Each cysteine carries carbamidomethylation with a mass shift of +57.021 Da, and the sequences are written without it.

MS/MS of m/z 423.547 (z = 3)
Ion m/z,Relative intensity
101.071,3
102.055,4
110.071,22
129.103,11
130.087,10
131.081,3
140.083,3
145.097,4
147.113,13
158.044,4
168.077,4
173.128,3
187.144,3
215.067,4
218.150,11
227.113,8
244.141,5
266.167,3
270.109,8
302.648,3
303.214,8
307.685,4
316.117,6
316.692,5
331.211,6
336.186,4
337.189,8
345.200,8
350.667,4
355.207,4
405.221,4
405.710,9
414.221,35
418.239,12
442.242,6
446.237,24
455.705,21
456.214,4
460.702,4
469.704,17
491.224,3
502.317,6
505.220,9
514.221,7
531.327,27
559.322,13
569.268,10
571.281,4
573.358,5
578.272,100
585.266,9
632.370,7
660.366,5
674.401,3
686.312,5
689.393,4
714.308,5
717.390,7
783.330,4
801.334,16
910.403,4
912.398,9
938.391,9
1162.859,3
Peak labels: 147.113 -> y1, 218.150 -> y2, 355.207 -> y3, 442.242 -> y4, 571.281 -> y5, 686.312 -> y6, 912.398 -> y8, 578.272 -> y10++, 129.103 -> y1-H2O, 130.087 -> y1-NH3, 569.268 -> y10-H2O++, 173.128 -> a2, 102.055 -> imm E, 110.071 -> imm H
Leading candidate: ISRPEDESHAK - 99%
Modified residues: none; Chemical formula: C52H85N17O20; Monoisotopic mass: 1267.6157 Da; Cleavages seen: 8 of 10; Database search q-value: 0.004; Organism: Saccharomyces cerevisiae; Stretches of unproven order: S2-R3, P4-E5

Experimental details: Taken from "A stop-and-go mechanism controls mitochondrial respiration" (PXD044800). Taxon: Saccharomyces cerevisiae. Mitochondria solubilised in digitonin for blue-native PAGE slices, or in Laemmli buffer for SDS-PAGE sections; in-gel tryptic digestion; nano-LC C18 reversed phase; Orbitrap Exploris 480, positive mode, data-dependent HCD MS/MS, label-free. Sample conditions: material: mitochondria. Digest: trypsin. For these measurements the instrument was Orbitrap Exploris 480.